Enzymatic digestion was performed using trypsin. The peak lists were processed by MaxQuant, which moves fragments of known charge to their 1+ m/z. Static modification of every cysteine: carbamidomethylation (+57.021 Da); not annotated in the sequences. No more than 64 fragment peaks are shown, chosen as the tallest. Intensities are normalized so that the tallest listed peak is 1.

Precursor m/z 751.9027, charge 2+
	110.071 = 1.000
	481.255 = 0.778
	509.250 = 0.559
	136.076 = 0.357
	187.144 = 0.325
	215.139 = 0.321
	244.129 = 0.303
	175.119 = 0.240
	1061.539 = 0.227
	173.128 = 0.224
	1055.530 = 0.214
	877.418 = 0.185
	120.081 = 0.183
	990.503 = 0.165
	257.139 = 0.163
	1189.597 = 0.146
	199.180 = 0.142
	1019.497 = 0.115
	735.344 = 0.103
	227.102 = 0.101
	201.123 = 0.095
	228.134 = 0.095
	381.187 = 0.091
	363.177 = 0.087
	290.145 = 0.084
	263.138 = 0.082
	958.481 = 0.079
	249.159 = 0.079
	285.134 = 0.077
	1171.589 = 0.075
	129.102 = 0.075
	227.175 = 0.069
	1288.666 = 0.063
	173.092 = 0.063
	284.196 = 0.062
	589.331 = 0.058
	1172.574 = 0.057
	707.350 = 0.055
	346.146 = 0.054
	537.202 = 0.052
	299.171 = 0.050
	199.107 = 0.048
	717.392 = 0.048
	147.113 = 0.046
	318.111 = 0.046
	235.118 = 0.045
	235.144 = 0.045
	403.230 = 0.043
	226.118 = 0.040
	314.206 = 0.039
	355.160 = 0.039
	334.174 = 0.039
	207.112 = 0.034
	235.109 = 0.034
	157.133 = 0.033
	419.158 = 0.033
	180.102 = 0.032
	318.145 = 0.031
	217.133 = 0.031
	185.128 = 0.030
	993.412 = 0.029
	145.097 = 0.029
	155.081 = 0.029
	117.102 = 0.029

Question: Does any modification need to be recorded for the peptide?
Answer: None to report.

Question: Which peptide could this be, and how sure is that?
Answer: TLVQALCQSVLDR, 99%

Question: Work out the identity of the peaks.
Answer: 187.144 (a2) | 215.139 (b2) | 175.119 (y1) | 1061.539 (y9) | 877.418 (y7) | 990.503 (y8) | 1189.597 (y10) | 290.145 (y2) | 1171.589 (y10-18) | 1288.666 (y11) | 589.331 (y5) | 1172.574 (y10-17) | 299.171 (int. VQA) | 717.392 (y6) | 403.230 (y3) | 314.206 (b3)

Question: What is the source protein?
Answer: SFRICE_005946 (SFRICE_005946, A0A2H1VB58, Spodoptera frugiperda), residues 614 to 626 (shared; other genes: 1).

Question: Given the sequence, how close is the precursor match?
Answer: Calculation gives m/z 751.9034, hence an error of -0.9 ppm.